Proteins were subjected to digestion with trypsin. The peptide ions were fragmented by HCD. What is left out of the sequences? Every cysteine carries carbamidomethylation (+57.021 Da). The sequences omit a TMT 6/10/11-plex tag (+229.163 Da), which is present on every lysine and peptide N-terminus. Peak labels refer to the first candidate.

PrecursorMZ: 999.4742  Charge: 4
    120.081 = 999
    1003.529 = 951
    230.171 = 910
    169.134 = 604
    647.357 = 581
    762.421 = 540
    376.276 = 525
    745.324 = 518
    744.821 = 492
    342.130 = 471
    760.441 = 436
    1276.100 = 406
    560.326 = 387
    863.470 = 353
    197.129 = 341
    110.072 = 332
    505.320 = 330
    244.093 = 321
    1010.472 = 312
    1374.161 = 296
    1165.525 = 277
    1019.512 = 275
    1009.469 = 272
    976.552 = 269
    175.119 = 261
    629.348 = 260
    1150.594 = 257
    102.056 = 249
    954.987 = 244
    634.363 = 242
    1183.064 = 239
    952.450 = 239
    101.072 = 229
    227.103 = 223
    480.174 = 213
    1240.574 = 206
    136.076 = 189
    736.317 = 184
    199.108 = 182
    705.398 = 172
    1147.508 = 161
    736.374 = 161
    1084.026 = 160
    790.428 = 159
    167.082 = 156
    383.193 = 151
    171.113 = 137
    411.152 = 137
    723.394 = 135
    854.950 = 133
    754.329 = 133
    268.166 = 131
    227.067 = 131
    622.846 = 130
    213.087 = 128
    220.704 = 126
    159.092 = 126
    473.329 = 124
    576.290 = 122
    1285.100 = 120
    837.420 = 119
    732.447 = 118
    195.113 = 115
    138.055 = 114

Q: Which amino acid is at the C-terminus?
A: R, arginine.

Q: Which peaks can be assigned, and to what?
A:
175.119	y1 +R
576.290	y4 +SQW
790.428	y10++
854.950	y11++ +E
954.987	y13++ +AE
1019.512	y14++ +E
1084.026	y15++ +E
560.326	b3 +TTQ
647.357	b4 +S
760.441	b5 +L
1003.529	b7 +QD
1150.594	b8 +F
1183.064	y17-H3PO4++
1240.574	y18-H3PO4++
1276.100	y19-H3PO4++
1374.161	y21-H3PO4++
629.348	b4-H2O
732.447	a5
268.166	internal PVA
383.193	internal PVAD
101.072	Imm-Q
102.056	Imm-E
120.081	Imm-F
159.092	Imm-W
230.171	whole tag

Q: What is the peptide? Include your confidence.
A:
1) TTQSLQDFPVADS(ph)EEEAEEEFQKELSQWR (0.99)

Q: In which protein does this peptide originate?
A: Tuftelin-interacting protein 11 (Tfip11, Q9ERA6), residues 199 to 227.

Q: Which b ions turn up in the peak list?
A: b3, b4, b5, b7 and b8.